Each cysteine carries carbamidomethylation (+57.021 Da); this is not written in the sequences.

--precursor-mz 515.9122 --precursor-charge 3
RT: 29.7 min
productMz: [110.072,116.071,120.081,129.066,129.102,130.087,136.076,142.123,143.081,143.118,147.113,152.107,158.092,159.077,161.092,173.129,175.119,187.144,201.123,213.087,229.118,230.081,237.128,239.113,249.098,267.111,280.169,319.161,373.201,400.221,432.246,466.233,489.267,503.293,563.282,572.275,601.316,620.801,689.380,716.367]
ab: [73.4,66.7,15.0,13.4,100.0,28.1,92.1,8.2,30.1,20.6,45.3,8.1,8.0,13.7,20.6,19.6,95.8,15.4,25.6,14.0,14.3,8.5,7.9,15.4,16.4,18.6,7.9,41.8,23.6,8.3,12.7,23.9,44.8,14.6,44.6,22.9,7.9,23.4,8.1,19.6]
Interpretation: KAEAYM(+15.99)M(+15.99)SLGIGDK (confidence 50%) or KAEAYM(+15.99)M(+15.99)SLGLGDK (confidence 50%)
Mass alone cannot separate the I and L versions.
Observed mass: 1544.715 Da
Annotated peaks, assuming the first: 129.102 -> y1-H2O; 130.087 -> y1-NH3; 136.076 -> imm. Y; 147.113 -> y1; 319.161 -> y3; 400.221 -> b4; 432.246 -> y4; 489.267 -> y5; 563.282 -> b5; 689.380 -> y7

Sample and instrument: Organism(s): Hyphomicrobium sp. MC8b. Digestion enzyme: trypsin. Spectra from Q Exactive HF.